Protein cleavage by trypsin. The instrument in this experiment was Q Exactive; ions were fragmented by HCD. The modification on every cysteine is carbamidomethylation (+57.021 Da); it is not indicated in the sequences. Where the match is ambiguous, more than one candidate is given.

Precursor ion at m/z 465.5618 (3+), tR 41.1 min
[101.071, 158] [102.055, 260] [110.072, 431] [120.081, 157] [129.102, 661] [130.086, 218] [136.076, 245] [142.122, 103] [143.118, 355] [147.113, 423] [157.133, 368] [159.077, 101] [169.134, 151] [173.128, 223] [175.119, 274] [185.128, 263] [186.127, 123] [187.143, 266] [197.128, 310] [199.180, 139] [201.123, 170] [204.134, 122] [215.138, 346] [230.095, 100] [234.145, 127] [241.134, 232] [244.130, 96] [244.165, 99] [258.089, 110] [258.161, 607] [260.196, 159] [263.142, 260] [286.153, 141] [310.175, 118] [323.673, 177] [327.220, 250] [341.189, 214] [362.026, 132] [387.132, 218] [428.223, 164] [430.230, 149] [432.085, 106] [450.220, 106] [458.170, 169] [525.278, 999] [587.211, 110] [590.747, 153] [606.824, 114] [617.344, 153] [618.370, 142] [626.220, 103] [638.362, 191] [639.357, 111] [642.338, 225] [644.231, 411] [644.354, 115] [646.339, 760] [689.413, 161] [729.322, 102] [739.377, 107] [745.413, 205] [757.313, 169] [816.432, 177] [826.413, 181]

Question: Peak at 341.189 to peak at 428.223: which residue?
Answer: The distance between the peaks is 87.034, which fits the residue mass of serine (S), 87.032.

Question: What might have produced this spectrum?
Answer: PCEAEGILPSHGK (99%)

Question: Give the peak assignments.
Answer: 102.06 = immonium E, 110.07 = immonium H, 129.10 = y1-H2O, 130.09 = y1-NH3, 147.11 = y1, 204.13 = y2, 230.10 = a2, 258.09 = b2, 263.14 = y5++, 341.19 = y3, 387.13 = b3, 428.22 = y4, 458.17 = b4, 525.28 = y5, 587.21 = b5, 626.22 = b6-H2O, 638.36 = y6, 644.23 = b6, 729.32 = a7, 757.31 = b7

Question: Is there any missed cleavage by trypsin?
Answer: Missed cleavages: none.

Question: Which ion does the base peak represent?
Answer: The peak at m/z 525.278 belongs to y5, i.e. the last 5 residues (PSHGK), charge 1+.

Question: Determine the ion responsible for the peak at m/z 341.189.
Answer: That peak, m/z 341.189, is y3: the last 3 residues (HGK), charge 1+.